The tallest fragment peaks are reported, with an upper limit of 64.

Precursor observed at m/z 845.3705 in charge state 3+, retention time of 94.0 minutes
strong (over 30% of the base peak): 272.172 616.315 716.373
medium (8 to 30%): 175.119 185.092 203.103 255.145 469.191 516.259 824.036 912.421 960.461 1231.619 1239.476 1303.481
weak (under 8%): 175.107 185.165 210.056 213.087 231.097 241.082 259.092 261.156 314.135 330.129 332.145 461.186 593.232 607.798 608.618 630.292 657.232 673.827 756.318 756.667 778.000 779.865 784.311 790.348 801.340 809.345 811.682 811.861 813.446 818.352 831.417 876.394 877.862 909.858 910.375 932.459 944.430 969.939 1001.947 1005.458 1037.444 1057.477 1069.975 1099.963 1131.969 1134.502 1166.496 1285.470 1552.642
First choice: TTEEADHQM(+15.99)EDPFRDPFAEPR - very strong, 99%
Theoretical neutral mass: 2533.0816 Da; Precursor error: +3.2 ppm; Share of listed intensity explained: 81%; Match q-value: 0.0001; Protein match: EGF-like domain-containing protein (gldi-2, Q7JP80); Position in protein: 865-885; Measured neutral mass: 2533.090 Da
Peak annotations: 175.107 a2+, 175.119 y1+, 185.092 b2-H2O+, 203.103 b2+, 213.087 int DP, 231.097 int TE, 241.082 int EE-H2O, 255.145 y2-NH3+, 259.092 int EE, 272.172 y2+, 314.135 b3-H2O+, 330.129 int EEA, 332.145 b3+, 461.186 b4+, 516.259 int DPFR, 607.798 y10-NH3++, 616.315 y10++, 673.827 y11++, 716.373 y6+, 756.318 a7+, 778.000 y19+++, 779.865 y13-CH4SO++, 784.311 b7+, 811.682 y20+++, 811.861 y13++, 824.036 prec-CH4SO+++, 909.858 b15++, 912.421 y15-CH4SO++, 944.430 y15++, 969.939 y16-CH4SO++, 1001.947 y16++, 1005.458 y17-CH4SO++, 1037.444 y17++, 1131.969 b19++, 1134.502 y19-CH4SO++, 1166.496 y19++, 1231.619 y10+, 1239.476 b11-CH4SO+, 1285.470 b11-H2O+, 1303.481 b11+

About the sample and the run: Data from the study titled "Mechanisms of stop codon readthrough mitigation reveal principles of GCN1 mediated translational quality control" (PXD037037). Species in the dataset: Caenorhabditis elegans and Homo sapiens. Digestion was done with trypsin. Spectra were acquired by HCD fragmentation; the instrument was Q Exactive HF.